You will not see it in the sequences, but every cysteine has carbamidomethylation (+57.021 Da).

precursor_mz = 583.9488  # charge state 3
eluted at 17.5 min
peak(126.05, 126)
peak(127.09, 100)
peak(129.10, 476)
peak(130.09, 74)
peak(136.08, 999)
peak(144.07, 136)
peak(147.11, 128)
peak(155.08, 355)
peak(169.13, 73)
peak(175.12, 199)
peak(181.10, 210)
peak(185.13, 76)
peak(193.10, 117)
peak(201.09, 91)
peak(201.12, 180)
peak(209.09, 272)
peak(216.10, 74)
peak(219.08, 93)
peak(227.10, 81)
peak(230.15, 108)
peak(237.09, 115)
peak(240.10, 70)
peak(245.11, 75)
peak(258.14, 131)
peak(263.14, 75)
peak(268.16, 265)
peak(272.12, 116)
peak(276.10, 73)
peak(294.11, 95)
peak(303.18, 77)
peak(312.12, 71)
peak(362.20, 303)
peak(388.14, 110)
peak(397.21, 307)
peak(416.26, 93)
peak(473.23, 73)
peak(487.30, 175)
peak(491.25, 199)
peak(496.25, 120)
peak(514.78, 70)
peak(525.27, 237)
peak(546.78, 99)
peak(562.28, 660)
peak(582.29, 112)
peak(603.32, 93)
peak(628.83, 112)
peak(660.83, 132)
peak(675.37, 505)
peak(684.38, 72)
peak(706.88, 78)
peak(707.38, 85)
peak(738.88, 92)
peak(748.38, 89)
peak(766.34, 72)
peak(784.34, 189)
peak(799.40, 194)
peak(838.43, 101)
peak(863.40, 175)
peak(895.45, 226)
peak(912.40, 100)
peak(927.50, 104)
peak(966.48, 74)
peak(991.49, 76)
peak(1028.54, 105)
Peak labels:
  127.09 a2
  129.10 y1-H2O
  130.09 y1-NH3
  136.08 Imm-Y
  147.11 y1
  155.08 b2
  185.13 internal LA
  201.09 internal AE
  216.10 internal SQ
  258.14 y2-NH3
  268.16 b3
  362.20 y3
  388.14 internal QGSD
  397.21 b4
  473.23 y4-H2O
  491.25 y4
  525.27 b5
  562.28 y5
  582.29 b6
  675.37 y6
  766.34 b8-H2O
  784.34 b8
  838.43 y7
  895.45 y8
  912.40 b10
  966.48 y9
Likeliest peptide: (+26)-AGLEQGSDAGYLAESQK (highly likely)
PTMs: an acetaldehyde adduct on the N-terminus
Calculated mass: 1748.8217 Da
Protein's organism: Mus musculus
Order taken from the database: A1-G2, S7-D8, S15-Q16

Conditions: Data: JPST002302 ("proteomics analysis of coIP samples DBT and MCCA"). Sample species: Mus musculus. Protease: trypsin. Tandem mass spectra were obtained on Q Exactive by means of HCD fragmentation.